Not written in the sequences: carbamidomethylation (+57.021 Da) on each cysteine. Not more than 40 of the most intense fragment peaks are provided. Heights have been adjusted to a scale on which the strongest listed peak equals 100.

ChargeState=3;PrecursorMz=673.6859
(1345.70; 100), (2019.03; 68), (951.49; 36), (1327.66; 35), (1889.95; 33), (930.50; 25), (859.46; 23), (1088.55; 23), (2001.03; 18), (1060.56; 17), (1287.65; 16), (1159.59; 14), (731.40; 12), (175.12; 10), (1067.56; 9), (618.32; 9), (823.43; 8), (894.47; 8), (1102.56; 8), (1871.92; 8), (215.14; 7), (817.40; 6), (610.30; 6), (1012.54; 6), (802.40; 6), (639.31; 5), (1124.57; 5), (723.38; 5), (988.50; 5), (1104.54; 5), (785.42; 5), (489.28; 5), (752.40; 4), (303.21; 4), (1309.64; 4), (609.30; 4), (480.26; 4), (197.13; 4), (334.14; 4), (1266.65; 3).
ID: ITFGGERLGELASGGRDQR
Estimated probability: 0.90
Modified residues: none; Chemical formula: C84H139N29O29; Calculated monoisotopic mass: 2018.0293 Da; Precursor error: +3.2 ppm; Explained intensity: 12%; Protein: Vibriobactin utilization protein ViuB (viuB2, A0ABY3Z941); Residues: 32-50; Taxon: Streptomyces rimosus; Observed mass: 2018.036 Da
Annotated peaks: {"175.12": "y1+", "197.13": "b2-H2O+", "215.14": "b2+", "480.26": "y9++", "723.38": "b15++", "1060.56": "b10+", "1088.55": "y10+"}

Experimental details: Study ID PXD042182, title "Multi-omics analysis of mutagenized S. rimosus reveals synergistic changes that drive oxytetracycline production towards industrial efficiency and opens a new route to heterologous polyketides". Sample source (organism): Streptomyces rimosus subsp. rimosus. Sample details: material: cells. Digestion was done with trypsin. These spectra were measured on Q Exactive HF. Fragment m/z values are singly charged equivalents where a charge could be assigned, and as recorded otherwise.